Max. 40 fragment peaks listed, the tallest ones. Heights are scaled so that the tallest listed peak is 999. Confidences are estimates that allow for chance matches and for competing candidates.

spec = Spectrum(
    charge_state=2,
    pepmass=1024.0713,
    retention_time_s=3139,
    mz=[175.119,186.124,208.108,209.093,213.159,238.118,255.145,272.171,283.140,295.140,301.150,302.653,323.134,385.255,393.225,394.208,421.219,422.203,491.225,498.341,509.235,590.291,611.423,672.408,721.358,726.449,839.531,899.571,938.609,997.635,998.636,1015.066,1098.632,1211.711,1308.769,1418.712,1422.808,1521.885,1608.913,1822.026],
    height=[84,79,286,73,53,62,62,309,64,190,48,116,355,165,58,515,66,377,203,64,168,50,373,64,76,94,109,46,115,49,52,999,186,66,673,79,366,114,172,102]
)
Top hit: QPGGVSVNPLC[+57.0215]VLDLLLPR (confidence 99%)
Formula: C91H155N25O26S
Precursor mass error: -0.7 ppm
Share of listed intensity explained: 79%
Bonds covered: 16 of 18
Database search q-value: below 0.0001
Source protein: Ankyrin (A0A068Y9K1)
Protein positions: 1431-1449
Peak labels: 175.12: y1, 208.11: b2-H2O, 209.09: b2-NH3, 213.16: internal VL, 255.15: a3, 272.17: y2, 283.14: b3, 301.15: internal SVN, 323.13: b4-NH3, 385.26: y3, 421.22: b5-H2O, 422.20: b5-NH3, 498.34: y4, 509.24: b6-NH3, 611.42: y5, 721.36: b8-H2O, 726.45: y6, 839.53: y7, 938.61: y8, 1015.07: prec-H2O^2, 1098.63: y9, 1211.71: y10, 1308.77: y11, 1418.71: b14-H2O, 1422.81: y12, 1521.89: y13, 1608.91: y14, 1822.03: y17

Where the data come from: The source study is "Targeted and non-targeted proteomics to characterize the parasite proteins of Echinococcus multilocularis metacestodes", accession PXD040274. Organism: Echinococcus multilocularis. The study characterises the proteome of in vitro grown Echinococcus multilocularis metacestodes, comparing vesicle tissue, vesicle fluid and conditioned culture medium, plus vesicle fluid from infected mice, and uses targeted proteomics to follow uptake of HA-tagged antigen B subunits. Conditions of this sample: material: metacestode vesicle tissue; method: nanoLC C18, Q Exactive, data-dependent label-free. Proteolysis: trypsin. Fragmentation was carried out by HCD.